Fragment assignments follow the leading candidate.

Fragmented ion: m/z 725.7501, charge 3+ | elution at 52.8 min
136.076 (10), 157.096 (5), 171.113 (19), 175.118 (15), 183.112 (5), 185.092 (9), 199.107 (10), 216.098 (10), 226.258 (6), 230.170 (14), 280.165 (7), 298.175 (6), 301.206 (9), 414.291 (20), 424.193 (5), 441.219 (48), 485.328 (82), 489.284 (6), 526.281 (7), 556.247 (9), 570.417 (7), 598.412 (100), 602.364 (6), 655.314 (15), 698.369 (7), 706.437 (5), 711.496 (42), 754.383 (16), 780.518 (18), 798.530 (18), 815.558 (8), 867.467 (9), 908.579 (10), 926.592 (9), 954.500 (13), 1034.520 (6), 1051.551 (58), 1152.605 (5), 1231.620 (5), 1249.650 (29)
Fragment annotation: 175.118 = y1 +R; 441.219 = y3 +HE; 556.247 = y4 +D; 655.314 = y5 +V; 754.383 = y6 +V; 867.467 = y7 +L; 954.500 = y8 +S; 1051.551 = y9 +P; 526.281 = y9(2+); 1152.605 = y10 +T; 1249.650 = y11 +P; 301.206 = b1 +(tmt)-A; 414.291 = b2 +L; 485.328 = b3 +A; 598.412 = b4 +I; 711.496 = b5 +L; 798.530 = b6 +S; 926.592 = b7 +Q; 424.193 = y3-NH3; 1034.520 = y9-NH3; 780.518 = b6-H2O; 908.579 = b7-H2O; 570.417 = a4; 157.096 = internal PS-CO; 171.113 = internal PT-CO; 185.092 = internal PS; 199.107 = internal PT; 216.098 = internal SQ; 280.165 = internal PSL-H2O; 298.175 = internal PSL; 230.170 = whole tag
Peptide call: (tmt)-ALAILSQPTPSLVVDHER, 99%
Modified residues: a TMT 6/10/11-plex tag on the N-terminus; Calculated mass: 2174.2262 Da; Error: +1.0 ppm; Intensity explained: 91%; Protein: ATPase family AAA domain-containing protein 2 (ATAD2, Q6PL18); Protein positions: 1315-1332; Protein's organism: Homo sapiens

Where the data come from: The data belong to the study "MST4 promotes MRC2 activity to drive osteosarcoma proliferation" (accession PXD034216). This sample is of Homo sapiens origin. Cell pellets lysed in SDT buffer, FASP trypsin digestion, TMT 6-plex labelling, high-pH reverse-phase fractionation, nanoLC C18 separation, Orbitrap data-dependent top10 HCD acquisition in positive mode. Recorded for this sample: strain: SaOS-2; material: osteosarcoma cells; tmt mix: MST4 overexpression and empty vector control, three replicates each. The protein sample was treated with trypsin for digestion. Fragmentation was carried out by HCD, with Orbitrap Fusion as the instrument.